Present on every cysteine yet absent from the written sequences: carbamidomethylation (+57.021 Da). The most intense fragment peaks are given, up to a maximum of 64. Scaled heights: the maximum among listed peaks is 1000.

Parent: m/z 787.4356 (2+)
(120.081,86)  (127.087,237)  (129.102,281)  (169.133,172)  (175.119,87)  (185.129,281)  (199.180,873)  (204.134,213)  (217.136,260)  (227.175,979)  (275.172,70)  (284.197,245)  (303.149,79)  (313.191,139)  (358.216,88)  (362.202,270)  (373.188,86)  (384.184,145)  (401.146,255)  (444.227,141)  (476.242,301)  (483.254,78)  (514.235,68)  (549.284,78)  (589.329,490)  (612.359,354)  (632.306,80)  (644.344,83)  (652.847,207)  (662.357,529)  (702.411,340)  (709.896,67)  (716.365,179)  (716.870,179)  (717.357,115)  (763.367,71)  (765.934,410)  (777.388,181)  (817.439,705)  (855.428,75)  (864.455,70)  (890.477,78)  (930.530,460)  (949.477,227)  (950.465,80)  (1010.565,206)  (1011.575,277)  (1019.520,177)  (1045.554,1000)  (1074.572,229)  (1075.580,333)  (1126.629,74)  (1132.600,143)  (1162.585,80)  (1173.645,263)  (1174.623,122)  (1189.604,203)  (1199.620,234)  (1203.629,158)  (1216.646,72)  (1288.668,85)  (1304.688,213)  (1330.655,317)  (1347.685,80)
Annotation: 1045.554 (y10) | 227.175 (b2) | 199.180 (a2) | 817.439 (y8) | 589.329 (y6) | 930.530 (y9) | 702.411 (y7) | 1330.655 (y12-NH3) | 476.242 (y5) | 129.102 (y1-H2O) | 362.202 (y4) | 1199.620 (y11-NH3) | 204.134 (y2) | 358.216 (b3) | 644.344 (b5) | 1347.685 (y12) | 303.149 (int MK[Carbamyl]) | 855.428 (b7-NH3) | 1216.646 (y11) | 275.172 (y3)
First choice: ILMK[Carbamyl]DIDILNSAGK
Match confidence: 0.55
Not ruled out: [Carbamyl]-ILMKDIDILNSAGK 0.45
Protein match: SWI/SNF-related matrix-associated actin-dependent regulator of chromatin subfamily A member 5 (SMARCA5, O60264); Species: Homo sapiens

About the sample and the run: Taxon: Homo sapiens. The sample: strain: LoVo. Digestion protease: trypsin. Spectra were acquired by HCD fragmentation.